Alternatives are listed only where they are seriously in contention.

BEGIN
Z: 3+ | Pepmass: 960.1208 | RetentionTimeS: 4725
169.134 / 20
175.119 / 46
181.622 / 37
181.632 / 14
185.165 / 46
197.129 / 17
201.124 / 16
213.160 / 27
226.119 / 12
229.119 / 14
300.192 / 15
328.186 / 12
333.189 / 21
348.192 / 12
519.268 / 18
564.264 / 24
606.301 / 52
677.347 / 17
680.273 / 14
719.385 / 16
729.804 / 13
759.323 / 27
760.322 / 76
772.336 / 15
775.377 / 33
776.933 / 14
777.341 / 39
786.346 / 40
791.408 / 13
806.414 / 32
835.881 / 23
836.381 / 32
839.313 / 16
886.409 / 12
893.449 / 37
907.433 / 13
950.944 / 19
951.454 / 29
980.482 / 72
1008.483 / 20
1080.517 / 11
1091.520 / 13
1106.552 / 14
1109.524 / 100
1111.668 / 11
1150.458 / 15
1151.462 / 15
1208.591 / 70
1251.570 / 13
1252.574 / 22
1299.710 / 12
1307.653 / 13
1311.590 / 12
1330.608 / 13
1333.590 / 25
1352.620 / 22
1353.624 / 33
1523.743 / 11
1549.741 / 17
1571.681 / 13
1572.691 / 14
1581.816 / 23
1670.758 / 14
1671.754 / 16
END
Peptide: VLSGQDSEDHSSLSEVVESSSLSWGTR
Confidence in the match: 99%
Other contenders: none
Precursor mass error: +4.9 ppm
Bond coverage: 14 of 26
Organism: Cricetulus griseus
Precursor neutral mass: 2877.341 Da
Residues the ladder does not order: V1-L2, G4-L13, S14-E15, G25-T26
Labelled peaks: y10 = 1109.524, y9 = 980.482, y11 = 1208.591, y5 = 606.301, y1 = 175.119, a2 = 185.165, b15^2+ = 786.346, b15-H2O^2+ = 777.341, y8 = 893.449, y7 = 806.414, b16^2+ isotope = 836.381, b2 = 213.160, y25^2+ = 1333.590, b16^2+ = 835.881, b26^2+ = 1352.620, y23-H2O^2+ = 1252.574, y3 = 333.189, y4 = 519.268, b16 isotope = 1671.754, y6 = 719.385, b3 = 300.192, internal EV = 229.119, b15 isotope = 1572.691, b16 = 1670.758, y10-H2O = 1091.520, y12 = 1307.653, b15 = 1571.681, internal EVV = 328.186, y14 = 1523.743
Apparently also in the isolation window: ISVFATYSSGEGEPVTGDATTELSQDSK (3+), giving b2 = 201.124, y5 = 564.264, y6 = 677.347, y8 = 907.433, y9 = 1008.483, y12 = 1251.570

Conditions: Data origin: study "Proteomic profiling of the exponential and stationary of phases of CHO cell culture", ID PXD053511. The sample was prepared from Cricetulus griseus. Recorded for this sample: strain: CHO-K1GS (non-antibody producing); material: cell pellet; medium: CD FortiCHO with 4 mM L-glutamine; treatment: cycloheximide before harvest; dose: 100 µg/ml for 5 min; time: 96 h (exponential phase). Digestion enzyme: trypsin. Fragmentation by HCD; spectra measured on Orbitrap Eclipse.